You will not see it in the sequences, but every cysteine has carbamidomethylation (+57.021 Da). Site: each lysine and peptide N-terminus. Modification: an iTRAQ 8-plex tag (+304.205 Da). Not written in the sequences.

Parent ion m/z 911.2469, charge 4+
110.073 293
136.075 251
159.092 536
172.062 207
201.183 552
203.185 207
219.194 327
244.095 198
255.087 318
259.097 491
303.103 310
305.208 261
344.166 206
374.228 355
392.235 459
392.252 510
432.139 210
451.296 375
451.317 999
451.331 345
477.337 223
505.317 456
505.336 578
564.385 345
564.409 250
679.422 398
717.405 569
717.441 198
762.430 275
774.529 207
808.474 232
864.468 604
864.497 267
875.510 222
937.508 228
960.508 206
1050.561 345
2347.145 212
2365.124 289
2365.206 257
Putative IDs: {"SIPDFWLTAFMSHPTLSELLNEEDIK": 0.90}
Precursor mass error: +17.5 ppm
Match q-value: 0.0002
Protein: Uncharacterized protein (Ahy_A01g000080, A0A445EJD7)
Organism: Arachis hypogaea
Neutral mass: 3640.958 Da
Order not shown by the fragments: P3-D4, L7-E18, L19-N21
Assigned peaks:
451.317,y1+
564.409,y2+
679.422,y3+
808.474,y4+
937.508,y5+
392.252,b1+
505.336,b2+
717.405,b4+
864.468,b5+
1050.561,b6+
2365.206,b18+
2347.145,b18-H2O+
477.337,a2+
244.095,internal NE
110.073,immonium H
159.092,immonium W

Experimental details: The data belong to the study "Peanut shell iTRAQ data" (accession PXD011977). Sample species: Arachis hypogaea. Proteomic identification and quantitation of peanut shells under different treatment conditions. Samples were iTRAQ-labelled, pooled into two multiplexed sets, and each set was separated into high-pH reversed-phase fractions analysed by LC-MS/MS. Recorded for this sample: run type: fraction series; material: shell; extract: high-pH reversed-phase peptide fraction; itraq channels: mixed treatment conditions. Enzymatic digestion was performed using trypsin. Mass spectrometer used: TripleTOF 5600.